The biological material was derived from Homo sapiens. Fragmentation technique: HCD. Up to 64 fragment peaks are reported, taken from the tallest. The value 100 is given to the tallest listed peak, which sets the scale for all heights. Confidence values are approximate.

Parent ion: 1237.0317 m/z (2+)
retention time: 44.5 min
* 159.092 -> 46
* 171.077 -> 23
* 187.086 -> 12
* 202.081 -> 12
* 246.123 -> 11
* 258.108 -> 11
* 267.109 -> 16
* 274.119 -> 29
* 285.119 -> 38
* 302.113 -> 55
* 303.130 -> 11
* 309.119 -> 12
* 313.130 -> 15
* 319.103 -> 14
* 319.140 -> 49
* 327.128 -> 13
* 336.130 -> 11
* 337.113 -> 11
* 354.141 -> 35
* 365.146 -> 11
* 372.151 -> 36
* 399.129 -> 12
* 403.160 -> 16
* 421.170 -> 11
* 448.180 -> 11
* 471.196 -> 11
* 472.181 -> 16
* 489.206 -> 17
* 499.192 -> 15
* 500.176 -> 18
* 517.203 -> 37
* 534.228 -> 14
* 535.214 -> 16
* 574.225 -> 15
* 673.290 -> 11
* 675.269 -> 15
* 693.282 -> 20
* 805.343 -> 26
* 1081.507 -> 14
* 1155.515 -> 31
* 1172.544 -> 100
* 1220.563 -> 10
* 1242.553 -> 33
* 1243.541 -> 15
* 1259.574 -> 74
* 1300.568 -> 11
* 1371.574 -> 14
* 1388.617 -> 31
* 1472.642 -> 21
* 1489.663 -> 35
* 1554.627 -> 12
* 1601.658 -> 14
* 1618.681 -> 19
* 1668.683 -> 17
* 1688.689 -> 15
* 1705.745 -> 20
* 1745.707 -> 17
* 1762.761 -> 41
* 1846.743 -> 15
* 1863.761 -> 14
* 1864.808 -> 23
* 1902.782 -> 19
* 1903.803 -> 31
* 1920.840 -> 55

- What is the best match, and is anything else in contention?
  GGSTSYGTGSETESPRNPSSAGSWN
Confidence: 0.99
Lower-ranked matches: none

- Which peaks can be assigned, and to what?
  159.092 -> Imm-W, 202.081 -> b3, 246.123 -> internal SW-CO, 274.119 -> internal SW, 285.119 -> b4-H2O, 302.113 -> y2-NH3, 303.130 -> b4, 319.140 -> y2, 372.151 -> b5-H2O, 517.203 -> y5-NH3, 534.228 -> y5, 535.214 -> b6-H2O, 693.282 -> b8-H2O, 805.343 -> y8, 1155.515 -> y11-NH3, 1172.544 -> y11, 1242.553 -> y12-NH3, 1259.574 -> y12, 1371.574 -> y13-NH3, 1388.617 -> y13, 1472.642 -> y14-NH3, 1489.663 -> y14, 1705.745 -> y16, 1762.761 -> y17, 1903.803 -> y19-NH3, 1920.840 -> y19

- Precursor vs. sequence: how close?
  Against the calculated m/z of 1237.0286, the error is +2.5 ppm.